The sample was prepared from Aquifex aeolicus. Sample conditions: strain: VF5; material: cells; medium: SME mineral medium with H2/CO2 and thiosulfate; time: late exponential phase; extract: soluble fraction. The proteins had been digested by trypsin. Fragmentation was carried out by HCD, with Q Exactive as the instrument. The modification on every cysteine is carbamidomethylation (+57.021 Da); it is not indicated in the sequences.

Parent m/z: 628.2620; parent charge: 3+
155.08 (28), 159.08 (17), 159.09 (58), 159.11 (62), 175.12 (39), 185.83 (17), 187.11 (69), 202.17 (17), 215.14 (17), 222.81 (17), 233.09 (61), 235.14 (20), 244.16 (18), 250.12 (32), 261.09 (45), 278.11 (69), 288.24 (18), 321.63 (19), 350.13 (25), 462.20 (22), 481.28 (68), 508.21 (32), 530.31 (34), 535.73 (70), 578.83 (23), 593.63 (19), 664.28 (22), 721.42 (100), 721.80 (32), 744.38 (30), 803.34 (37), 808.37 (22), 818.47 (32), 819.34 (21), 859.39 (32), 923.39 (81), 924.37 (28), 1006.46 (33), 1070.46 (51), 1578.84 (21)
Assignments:
175.12	y1
508.21	y4
808.37	y7
923.39	y8
462.20	y8²⁺
1070.46	y9
535.73	y9²⁺
664.28	y11²⁺
721.80	y12²⁺
803.34	y13²⁺
278.11	b2
859.39	y8-CH4SO
1006.46	y9-CH4SO
261.09	b2-NH3
250.12	a2
350.13	YDA internal
159.09	imm W
Ranking:
1. YNYDAWFN(deam)GDKDM(ox)AR - 0.99
Mods: deamidation on N8 and oxidation on M13; Precursor mass error: +0.7 ppm; Protein: Flavocytochrome C sulfide dehydrogenase (dhsU, O66598); Location: 148-162; Neutral mass: 1881.764 Da; Order not fixed by the main ion series: Y1-N2, A5-W6, G9-K11, D12-A14